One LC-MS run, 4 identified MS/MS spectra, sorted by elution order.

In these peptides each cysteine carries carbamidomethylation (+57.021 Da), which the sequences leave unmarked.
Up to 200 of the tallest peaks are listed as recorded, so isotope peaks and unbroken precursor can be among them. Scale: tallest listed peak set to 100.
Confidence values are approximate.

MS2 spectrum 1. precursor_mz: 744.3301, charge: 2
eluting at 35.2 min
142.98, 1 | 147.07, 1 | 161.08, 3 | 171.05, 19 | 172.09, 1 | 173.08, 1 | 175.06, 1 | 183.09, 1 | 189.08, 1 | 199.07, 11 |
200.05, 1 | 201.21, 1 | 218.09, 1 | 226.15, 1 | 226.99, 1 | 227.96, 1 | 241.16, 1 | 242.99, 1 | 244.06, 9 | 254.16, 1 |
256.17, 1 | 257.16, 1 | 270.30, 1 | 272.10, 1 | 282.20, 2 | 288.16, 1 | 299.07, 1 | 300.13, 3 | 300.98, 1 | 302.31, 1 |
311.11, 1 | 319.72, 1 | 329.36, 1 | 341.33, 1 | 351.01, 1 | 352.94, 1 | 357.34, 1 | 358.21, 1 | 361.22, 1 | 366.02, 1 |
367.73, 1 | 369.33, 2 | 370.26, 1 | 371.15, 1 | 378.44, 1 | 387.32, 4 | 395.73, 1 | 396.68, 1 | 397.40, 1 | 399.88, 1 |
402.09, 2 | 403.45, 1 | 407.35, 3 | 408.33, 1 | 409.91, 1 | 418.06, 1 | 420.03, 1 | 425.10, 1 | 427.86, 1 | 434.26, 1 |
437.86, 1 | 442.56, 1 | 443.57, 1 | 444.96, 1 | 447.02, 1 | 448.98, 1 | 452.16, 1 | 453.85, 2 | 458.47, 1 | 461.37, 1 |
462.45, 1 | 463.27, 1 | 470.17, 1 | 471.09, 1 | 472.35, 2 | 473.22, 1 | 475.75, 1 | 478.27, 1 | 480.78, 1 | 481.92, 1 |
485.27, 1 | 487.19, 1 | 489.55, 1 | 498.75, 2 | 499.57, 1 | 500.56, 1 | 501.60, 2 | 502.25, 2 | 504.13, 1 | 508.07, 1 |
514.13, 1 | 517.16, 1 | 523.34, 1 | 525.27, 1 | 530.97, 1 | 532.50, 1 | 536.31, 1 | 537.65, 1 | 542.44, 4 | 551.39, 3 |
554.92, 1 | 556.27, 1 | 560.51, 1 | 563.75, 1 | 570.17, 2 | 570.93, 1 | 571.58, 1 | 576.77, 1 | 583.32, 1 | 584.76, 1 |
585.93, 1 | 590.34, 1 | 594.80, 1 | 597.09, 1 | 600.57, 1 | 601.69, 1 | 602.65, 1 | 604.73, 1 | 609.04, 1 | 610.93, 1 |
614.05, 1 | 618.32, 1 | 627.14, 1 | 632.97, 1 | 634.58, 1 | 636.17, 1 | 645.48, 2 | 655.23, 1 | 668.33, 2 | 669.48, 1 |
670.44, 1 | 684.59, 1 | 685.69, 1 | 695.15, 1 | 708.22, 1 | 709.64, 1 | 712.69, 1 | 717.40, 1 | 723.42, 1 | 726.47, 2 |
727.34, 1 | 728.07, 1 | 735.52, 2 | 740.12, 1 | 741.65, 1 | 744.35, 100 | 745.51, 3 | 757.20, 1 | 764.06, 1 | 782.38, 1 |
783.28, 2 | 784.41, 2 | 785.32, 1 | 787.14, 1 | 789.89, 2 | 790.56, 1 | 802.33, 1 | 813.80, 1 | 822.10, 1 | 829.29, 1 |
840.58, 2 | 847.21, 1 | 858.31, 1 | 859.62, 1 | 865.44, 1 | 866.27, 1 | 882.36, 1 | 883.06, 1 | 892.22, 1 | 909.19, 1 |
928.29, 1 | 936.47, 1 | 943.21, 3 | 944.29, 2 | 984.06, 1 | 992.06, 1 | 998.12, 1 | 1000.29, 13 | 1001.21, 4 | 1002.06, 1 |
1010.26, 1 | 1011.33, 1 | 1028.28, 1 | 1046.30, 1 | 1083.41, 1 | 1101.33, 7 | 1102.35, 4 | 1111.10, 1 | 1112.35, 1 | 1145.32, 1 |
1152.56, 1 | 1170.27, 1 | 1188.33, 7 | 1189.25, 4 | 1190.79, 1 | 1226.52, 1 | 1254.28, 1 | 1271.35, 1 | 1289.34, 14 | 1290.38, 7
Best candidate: VVTSTGCDCTYPK
Posterior probability: 0.99
Annotation:
171.05	a2
1289.34	y11
1000.29	y8
199.07	b2
244.06	y2
1101.33	y9
1188.33	y10
1290.38	y11 13C
1001.21	y8 13C
387.32	b4
1189.25	y10 13C
1102.35	y9 13C
551.39	y9++
943.21	y7
300.13	b3
735.52	precursor-H2O++
668.33	y5
783.28	y6
944.29	y7 13C
645.48	y11++
282.20	b3-H2O
472.35	y7++
272.10	a3
147.07	y1
470.17	b5-H2O
669.48	y5 13C

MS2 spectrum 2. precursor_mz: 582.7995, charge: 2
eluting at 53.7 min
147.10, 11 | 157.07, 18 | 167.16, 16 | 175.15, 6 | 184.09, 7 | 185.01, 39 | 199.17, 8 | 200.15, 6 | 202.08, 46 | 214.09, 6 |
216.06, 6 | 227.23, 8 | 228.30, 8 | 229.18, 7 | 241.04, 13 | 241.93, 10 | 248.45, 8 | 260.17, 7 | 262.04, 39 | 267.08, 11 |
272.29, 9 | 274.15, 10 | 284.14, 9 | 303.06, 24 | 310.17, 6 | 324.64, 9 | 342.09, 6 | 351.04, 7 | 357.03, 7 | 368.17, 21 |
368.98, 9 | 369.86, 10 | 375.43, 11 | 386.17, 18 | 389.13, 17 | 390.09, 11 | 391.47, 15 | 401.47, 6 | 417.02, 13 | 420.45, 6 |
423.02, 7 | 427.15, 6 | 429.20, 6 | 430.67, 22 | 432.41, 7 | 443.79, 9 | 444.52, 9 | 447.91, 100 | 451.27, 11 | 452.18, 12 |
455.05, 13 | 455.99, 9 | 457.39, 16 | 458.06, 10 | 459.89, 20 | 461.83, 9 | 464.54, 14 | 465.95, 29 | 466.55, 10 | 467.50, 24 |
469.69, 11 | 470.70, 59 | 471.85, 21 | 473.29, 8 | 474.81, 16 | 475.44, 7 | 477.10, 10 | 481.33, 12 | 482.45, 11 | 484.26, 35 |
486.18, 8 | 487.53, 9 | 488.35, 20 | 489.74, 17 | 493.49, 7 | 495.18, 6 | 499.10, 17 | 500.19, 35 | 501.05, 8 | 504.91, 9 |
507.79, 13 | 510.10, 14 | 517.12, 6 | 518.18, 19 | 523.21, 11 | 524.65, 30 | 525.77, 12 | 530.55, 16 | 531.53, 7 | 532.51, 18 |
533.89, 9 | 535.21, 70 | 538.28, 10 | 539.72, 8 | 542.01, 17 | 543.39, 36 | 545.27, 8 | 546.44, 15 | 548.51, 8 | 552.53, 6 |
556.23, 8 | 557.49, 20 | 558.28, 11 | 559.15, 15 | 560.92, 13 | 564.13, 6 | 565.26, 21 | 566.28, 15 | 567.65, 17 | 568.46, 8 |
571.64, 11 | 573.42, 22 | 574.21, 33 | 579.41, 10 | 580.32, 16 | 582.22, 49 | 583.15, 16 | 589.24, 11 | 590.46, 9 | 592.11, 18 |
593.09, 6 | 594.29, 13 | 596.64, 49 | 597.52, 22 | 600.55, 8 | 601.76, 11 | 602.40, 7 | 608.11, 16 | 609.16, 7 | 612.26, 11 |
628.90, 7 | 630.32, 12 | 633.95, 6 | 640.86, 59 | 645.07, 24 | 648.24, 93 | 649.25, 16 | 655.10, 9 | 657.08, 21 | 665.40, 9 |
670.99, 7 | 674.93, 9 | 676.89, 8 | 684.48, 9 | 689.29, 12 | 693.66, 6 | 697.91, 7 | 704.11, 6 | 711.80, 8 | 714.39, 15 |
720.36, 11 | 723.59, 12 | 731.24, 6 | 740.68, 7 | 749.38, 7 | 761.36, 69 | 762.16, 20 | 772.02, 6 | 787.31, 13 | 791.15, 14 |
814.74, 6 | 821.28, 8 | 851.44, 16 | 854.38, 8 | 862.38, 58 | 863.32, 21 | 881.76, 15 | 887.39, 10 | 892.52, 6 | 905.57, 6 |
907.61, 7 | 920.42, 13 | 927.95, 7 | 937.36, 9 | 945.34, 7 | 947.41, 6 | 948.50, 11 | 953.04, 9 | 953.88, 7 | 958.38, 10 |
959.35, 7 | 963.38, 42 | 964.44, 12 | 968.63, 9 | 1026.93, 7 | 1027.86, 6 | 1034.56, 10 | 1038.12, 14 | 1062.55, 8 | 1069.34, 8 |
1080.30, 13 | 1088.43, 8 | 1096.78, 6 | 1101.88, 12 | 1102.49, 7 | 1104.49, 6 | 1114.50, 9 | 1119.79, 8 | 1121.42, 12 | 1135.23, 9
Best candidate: SNTTLICLDK
Posterior probability: 0.99
Annotation:
648.24	y5
535.21	y4
761.36	y6
862.38	y7
202.08	b2
963.38	y8
185.01	b2-NH3
262.04	y2
500.19	b5-NH3
574.21	precursor-H2O++
303.06	b3
863.32	y7 13C
762.16	y6 13C
518.18	y4-NH3
386.17	b4-H2O
649.25	y5 13C
964.44	y8 13C
630.32	b6
612.26	b6-H2O
147.10	y1
501.05	b5-NH3 13C
945.34	y8-H2O
184.09	b2-H2O

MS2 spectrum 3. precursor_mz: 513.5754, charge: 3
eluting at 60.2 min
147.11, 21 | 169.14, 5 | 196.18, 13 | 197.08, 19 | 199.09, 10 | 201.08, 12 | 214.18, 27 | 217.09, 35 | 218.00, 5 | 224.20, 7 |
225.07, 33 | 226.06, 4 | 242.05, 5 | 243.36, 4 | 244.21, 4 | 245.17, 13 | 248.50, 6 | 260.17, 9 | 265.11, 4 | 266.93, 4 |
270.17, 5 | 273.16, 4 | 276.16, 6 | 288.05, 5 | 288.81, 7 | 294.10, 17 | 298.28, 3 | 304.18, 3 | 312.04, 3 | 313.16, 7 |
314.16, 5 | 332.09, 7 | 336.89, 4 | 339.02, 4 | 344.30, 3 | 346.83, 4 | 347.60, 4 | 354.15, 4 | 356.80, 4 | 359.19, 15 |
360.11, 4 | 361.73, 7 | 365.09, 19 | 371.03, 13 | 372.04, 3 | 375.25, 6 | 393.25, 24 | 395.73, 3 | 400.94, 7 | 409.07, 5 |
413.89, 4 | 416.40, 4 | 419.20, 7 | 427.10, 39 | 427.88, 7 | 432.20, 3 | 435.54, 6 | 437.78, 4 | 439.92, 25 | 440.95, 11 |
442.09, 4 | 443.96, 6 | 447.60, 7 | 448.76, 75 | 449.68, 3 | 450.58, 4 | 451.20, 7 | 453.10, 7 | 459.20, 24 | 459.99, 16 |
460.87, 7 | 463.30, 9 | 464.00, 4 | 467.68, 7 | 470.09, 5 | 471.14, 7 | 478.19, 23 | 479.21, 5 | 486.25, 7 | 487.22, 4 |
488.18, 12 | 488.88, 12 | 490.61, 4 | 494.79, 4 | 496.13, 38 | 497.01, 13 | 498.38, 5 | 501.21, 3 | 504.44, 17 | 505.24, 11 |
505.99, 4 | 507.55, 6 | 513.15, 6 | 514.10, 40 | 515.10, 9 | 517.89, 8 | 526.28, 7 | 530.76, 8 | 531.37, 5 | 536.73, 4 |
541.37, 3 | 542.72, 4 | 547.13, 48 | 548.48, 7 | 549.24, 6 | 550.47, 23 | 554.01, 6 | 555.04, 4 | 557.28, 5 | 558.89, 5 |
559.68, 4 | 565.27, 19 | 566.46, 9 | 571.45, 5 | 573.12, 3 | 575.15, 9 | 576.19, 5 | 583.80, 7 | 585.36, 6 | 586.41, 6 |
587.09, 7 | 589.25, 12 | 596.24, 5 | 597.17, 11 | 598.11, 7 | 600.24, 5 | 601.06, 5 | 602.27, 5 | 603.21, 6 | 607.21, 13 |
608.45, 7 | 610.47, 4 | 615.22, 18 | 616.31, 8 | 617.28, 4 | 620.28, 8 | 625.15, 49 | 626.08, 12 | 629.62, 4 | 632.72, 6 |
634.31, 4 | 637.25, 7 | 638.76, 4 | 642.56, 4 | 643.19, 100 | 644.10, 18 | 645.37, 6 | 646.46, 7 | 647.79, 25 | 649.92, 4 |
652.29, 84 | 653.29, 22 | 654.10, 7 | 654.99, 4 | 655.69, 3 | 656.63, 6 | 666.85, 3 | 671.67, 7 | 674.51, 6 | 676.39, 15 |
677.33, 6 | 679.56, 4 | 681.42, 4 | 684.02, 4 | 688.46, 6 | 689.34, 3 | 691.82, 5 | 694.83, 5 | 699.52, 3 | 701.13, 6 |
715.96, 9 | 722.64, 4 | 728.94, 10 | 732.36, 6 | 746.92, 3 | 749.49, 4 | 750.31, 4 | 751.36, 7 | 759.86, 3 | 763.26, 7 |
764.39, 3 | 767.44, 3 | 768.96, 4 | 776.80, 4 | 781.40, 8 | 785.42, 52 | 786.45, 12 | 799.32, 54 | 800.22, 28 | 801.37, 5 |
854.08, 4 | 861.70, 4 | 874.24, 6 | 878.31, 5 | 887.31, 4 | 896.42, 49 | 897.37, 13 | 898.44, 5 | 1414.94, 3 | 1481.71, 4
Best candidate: HSSDSEPFSSLAFK
Posterior probability: 0.99
Annotation:
643.19	b6
652.29	y6
448.76	y8++
799.32	y7
896.42	y8
625.15	b6-H2O
427.10	b4
496.13	b5-H2O
225.07	b2
800.22	y7 13C
214.18	b4++
478.19	y4
653.29	y6 13C
147.11	y1
197.08	a2
365.09	y3
565.27	y5
644.10	b6 13C
294.10	y2
497.01	b5-H2O 13C
371.03	b7++
897.37	y8 13C
488.18	b9++
626.08	b6-H2O 13C
566.46	y5 13C
479.21	y4 13C
887.31	b8
634.31	y6-H2O
312.04	b3

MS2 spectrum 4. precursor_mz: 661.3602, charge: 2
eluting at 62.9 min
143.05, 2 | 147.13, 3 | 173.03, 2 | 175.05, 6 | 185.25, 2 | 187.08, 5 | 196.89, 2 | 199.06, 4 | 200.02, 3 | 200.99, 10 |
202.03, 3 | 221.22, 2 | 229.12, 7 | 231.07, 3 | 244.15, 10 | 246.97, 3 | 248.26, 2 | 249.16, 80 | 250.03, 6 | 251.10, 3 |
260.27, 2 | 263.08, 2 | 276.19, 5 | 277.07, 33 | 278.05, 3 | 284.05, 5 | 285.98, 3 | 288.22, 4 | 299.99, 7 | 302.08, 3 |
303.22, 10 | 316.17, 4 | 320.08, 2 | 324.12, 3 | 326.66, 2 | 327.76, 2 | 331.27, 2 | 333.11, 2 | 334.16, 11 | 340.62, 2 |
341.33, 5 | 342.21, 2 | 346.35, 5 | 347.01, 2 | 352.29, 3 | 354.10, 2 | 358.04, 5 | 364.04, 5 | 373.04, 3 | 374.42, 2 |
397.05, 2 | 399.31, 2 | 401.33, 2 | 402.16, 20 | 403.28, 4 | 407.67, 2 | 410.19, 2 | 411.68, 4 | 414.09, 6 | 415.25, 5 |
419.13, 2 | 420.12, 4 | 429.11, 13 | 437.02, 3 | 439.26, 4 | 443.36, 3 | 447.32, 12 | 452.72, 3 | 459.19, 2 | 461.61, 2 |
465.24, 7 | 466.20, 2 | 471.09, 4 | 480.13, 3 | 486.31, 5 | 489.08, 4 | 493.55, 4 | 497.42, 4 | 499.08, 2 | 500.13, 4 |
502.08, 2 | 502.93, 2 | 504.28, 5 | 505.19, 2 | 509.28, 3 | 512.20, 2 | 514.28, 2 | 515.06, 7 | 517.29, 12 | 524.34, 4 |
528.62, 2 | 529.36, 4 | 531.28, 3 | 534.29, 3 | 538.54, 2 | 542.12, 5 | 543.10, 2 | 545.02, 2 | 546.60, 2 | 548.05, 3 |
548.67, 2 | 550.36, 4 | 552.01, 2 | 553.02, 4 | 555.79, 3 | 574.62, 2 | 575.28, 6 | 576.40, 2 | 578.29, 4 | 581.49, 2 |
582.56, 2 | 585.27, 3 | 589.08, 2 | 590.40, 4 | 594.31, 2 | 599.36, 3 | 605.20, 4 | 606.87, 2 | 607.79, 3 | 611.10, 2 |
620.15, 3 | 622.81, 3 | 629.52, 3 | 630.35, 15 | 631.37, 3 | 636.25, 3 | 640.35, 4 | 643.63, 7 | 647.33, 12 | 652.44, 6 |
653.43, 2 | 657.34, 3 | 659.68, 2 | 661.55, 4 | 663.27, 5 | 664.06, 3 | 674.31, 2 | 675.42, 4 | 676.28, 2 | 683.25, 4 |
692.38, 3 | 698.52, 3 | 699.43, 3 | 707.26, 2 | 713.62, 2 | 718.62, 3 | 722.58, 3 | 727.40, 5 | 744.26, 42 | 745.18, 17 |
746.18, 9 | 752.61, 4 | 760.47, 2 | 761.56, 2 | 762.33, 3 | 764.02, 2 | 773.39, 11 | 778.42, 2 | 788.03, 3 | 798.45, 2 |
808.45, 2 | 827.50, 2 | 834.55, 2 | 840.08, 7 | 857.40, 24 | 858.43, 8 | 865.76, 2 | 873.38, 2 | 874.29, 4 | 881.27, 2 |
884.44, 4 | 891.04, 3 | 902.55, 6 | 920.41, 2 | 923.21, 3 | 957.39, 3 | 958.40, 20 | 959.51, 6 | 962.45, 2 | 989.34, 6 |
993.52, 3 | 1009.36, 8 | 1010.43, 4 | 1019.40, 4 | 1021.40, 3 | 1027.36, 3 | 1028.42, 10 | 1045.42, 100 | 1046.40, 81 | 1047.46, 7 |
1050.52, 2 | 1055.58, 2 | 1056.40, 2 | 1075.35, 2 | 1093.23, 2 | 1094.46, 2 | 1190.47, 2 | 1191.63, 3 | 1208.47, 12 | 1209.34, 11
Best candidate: IYSTLNLDVQR
Posterior probability: 0.99
Annotation:
1045.42	y9
1046.40	y9 13C
249.16	a2
744.26	y6
277.07	b2
857.40	y7
958.40	y8
402.16	y3
745.18	y6 13C
630.35	y5
429.11	y7++
447.32	b4-H2O
517.29	y4
1208.47	y10
1209.34	y10 13C
303.22	y2
1028.42	y9-NH3
858.43	y7 13C
465.24	b4
175.05	y1
959.51	y8 13C
578.29	b5
403.28	y3 13C
1019.40	b9
692.38	b6
631.37	y5 13C
920.41	b8
674.31	b6-H2O
466.20	b4 13C

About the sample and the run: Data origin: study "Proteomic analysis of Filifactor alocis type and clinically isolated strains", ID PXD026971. Biological source: Filifactor alocis. Sample details: material: cells; medium: fastidious anaerobe agar; time: 3 days; extract: tryptic digest (PreOmics iST). The enzyme used for digestion was trypsin. MS/MS on Orbitrap Fusion, fragmentation by HCD. MS2 resolution: low (0.5 m/z tolerance).